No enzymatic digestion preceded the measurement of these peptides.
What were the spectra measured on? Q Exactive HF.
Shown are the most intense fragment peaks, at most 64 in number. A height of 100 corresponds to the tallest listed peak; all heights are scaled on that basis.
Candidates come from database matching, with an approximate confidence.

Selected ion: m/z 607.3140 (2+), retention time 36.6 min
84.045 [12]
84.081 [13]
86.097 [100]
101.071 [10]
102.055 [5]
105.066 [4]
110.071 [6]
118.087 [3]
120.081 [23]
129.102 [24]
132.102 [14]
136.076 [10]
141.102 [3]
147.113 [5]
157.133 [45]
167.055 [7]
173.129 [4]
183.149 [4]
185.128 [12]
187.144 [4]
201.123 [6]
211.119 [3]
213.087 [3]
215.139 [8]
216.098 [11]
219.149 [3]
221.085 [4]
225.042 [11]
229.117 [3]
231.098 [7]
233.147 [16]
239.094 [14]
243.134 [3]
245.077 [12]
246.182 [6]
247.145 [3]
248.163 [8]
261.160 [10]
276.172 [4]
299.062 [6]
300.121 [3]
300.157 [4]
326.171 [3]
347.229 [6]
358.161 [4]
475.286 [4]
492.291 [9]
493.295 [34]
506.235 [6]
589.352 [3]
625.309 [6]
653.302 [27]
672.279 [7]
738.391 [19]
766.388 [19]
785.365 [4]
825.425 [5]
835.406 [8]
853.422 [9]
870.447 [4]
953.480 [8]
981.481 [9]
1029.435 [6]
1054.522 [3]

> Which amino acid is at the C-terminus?
That is leucine or isoleucine (L/I).

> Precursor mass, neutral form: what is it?
1212.613 Da, i.e. (m/z − 1.00728) × 2.

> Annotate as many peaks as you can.
84.045 -> imm E-H2O | 86.097 -> imm L/I | 101.071 -> imm Q | 102.055 -> imm E | 120.081 -> imm F | 132.102 -> y1 | 136.076 -> imm Y | 215.139 -> y2-H2O | 233.147 -> y2 | 506.235 -> b4 | 625.309 -> a5 | 653.302 -> b5 | 738.391 -> a6 | 766.388 -> b6 | 825.425 -> a7 | 835.406 -> b7-H2O | 853.422 -> b7 | 953.480 -> a8 | 981.481 -> b8

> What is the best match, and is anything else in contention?
REYGFISQTL
Match confidence: confident, 99%
Close rivals: none close

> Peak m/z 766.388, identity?
The m/z 766.388 peak is b6, meaning the first 6 residues (REYGFI), charge 1+.